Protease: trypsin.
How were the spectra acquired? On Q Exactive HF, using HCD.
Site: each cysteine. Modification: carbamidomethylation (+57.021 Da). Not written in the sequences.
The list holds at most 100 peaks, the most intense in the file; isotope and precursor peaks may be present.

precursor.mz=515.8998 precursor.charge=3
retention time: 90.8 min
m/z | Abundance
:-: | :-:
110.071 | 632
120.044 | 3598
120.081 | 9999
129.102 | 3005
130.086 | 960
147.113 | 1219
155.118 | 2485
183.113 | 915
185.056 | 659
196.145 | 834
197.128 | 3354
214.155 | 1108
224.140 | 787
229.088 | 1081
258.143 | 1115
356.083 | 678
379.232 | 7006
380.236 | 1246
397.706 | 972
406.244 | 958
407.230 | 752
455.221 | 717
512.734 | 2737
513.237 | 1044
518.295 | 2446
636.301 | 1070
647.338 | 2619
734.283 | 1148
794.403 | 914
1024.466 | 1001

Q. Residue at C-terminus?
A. K = lysine.

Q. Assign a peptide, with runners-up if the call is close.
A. QLS(ph)IDDFENKEK (0.99)

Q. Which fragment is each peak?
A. Imm-F (120.08) | y1-H2O (129.10) | y1-NH3 (130.09) | y1 (147.11) | a2 (214.16) | b2-H2O (224.14) | y2-H2O (258.14) | y6++ (397.71) | y7++ (455.22) | y8++ (512.73) | y8++ 13C (513.24) | y4 (518.30) | y5 (647.34) | b6-H2O (734.28) | y6 (794.40) | y8 (1024.47)

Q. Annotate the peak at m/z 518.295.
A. The peak at m/z 518.295 is the ion y4, which here means the last 4 residues (NKEK), charge 1+.